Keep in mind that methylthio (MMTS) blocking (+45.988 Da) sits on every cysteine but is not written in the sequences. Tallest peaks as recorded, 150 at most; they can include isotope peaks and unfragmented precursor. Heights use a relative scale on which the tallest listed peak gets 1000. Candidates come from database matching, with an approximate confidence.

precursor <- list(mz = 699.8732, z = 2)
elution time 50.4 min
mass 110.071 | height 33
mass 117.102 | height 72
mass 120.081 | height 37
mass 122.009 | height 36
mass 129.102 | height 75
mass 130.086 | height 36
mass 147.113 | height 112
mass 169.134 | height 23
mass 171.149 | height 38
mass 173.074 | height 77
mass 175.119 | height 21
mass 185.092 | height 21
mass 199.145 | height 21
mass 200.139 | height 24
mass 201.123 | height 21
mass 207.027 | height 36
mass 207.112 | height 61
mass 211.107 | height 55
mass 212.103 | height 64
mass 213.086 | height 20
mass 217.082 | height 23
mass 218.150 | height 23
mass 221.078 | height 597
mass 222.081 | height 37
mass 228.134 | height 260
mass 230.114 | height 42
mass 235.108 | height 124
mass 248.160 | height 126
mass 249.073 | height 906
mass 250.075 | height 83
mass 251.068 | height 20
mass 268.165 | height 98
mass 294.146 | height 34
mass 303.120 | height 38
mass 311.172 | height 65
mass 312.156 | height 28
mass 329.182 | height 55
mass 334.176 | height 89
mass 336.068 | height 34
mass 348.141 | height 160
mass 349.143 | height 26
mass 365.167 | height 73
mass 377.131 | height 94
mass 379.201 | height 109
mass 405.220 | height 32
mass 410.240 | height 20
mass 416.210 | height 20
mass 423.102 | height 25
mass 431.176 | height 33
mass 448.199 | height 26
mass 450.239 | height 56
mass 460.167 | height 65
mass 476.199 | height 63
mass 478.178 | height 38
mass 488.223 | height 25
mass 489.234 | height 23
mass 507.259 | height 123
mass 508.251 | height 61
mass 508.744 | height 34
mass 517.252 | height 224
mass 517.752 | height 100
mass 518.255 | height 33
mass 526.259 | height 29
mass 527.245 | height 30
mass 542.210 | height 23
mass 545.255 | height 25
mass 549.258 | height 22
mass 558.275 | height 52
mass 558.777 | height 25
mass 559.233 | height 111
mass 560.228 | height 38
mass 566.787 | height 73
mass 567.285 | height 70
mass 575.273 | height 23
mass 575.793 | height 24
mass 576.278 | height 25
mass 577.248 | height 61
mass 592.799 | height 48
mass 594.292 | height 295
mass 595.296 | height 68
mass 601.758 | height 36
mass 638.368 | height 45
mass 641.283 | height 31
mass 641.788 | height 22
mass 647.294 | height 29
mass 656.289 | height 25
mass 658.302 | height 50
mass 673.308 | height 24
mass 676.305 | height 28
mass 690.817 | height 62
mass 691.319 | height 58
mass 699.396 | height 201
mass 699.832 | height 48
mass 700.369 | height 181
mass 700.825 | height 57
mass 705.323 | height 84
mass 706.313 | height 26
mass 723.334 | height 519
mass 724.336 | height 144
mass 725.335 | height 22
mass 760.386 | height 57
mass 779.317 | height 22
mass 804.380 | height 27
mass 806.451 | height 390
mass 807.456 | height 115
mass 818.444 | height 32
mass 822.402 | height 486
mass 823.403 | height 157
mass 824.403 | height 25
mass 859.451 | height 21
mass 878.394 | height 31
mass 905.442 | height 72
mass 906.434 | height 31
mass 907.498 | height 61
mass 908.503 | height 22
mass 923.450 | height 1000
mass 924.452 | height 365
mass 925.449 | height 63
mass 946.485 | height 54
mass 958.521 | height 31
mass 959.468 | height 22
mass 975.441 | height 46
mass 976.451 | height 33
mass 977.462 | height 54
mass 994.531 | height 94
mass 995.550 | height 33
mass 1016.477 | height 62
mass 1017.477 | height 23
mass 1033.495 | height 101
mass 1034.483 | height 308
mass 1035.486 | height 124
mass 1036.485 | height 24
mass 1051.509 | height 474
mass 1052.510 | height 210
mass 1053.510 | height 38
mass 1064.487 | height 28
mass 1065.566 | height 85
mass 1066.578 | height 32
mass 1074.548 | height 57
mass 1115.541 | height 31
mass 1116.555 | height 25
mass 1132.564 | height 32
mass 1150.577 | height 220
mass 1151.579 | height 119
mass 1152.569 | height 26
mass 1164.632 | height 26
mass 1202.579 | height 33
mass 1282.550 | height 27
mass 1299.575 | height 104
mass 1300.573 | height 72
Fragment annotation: 806.45 = y8, 235.11 = b2, 807.46 = y8 isotope, 994.53 = y10, 334.18 = b3, 1065.57 = y11, 907.50 = y9, 207.11 = a2, 638.37 = y6, 120.08 = imm(F), 1066.58 = y11 isotope, 1164.63 = y12, 908.50 = y9 isotope, 175.12 = y1
Call: SFVASTPAPTPAPR, probability 0.90
Modifications: none; Calculated mass: 1397.7303 Da; Mass error: +1.1 ppm; Bonds covered: 7 of 13; Source protein: Phosphatase and actin regulator 4 (Phactr4, A0A8I6AQY6); Position in protein: 248-261
Probable co-eluting peptide: VCVQTVESGAMTK (2+), giving 147.11 = y1, 248.16 = y2, 249.07 = b2, 348.14 = b3, 379.20 = y3, 450.24 = y4, 476.20 = b4, 507.26 = y5, 577.25 = b5, 594.29 = y6, 723.33 = y7, 822.40 = y8, 923.45 = y9, 1051.51 = y10, 1150.58 = y11, 1299.58 = y12

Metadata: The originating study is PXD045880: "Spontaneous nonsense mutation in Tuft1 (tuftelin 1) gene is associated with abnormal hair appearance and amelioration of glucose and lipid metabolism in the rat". The sample was obtained from Rattus norvegicus. Sample details: strain: BXH6 recombinant inbred; material: liver; genotype: Tuft1 nonsense mutant. Protein digestion was performed with trypsin. Run on Orbitrap Exploris 480, fragmented with HCD.